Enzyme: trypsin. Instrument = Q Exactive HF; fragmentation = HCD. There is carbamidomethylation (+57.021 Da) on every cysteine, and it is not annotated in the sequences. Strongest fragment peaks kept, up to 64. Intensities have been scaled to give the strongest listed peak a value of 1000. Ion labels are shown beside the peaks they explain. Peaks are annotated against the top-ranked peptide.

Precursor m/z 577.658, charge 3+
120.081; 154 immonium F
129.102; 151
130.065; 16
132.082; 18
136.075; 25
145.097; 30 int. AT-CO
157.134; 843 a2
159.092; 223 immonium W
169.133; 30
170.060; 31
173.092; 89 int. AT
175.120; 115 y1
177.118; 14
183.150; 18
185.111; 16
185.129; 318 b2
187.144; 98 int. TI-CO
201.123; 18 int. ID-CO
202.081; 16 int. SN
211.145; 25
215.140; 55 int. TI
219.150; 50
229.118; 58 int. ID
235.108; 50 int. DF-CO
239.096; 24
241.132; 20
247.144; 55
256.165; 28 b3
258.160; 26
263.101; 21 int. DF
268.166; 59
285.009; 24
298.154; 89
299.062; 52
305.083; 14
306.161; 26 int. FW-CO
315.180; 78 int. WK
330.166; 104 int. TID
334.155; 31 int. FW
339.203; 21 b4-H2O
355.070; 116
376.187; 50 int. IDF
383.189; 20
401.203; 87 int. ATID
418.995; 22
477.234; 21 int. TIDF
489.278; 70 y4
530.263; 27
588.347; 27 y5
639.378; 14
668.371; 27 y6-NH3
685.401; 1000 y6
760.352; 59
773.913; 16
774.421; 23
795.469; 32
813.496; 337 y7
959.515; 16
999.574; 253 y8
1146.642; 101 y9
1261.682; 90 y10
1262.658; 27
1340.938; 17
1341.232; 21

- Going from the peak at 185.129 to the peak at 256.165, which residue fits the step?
  That is a gap of 71.036, so it matches alanine (A) (residue mass 71.037).

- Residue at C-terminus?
  Arginine, written R.

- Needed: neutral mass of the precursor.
  First m/z − 1.00728, then × 3: 1729.952 Da.

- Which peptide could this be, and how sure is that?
  ALATIDFWKPVSNIR (99%)

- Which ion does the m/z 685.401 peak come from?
  Identity of m/z 685.401: y6 - the last 6 residues (PVSNIR), charge 1+.